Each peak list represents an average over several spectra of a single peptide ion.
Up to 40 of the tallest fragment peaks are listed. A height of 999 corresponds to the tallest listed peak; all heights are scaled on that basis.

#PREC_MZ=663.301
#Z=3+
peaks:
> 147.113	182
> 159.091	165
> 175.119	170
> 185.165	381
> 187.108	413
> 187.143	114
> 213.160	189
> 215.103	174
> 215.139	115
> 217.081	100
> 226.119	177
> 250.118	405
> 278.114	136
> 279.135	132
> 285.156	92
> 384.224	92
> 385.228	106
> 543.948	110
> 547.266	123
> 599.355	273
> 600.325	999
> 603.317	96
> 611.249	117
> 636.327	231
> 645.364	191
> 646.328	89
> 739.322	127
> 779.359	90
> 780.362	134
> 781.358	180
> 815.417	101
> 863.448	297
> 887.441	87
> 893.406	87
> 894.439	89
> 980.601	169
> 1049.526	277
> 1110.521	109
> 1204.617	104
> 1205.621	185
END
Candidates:
  LTDSGTGAVTQSMQAAM(ox)M(ox)R, probability 0.55
  anything else, probability 0.45
Labelled peaks:
y1: 175.119
a2: 187.143
b2: 215.139
y5-CH4SO: 547.266
y5: 611.249
y6: 739.322
y8-CH4SO: 893.406

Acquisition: The sample derives from Escherichia coli. Ions fragmented via HCD.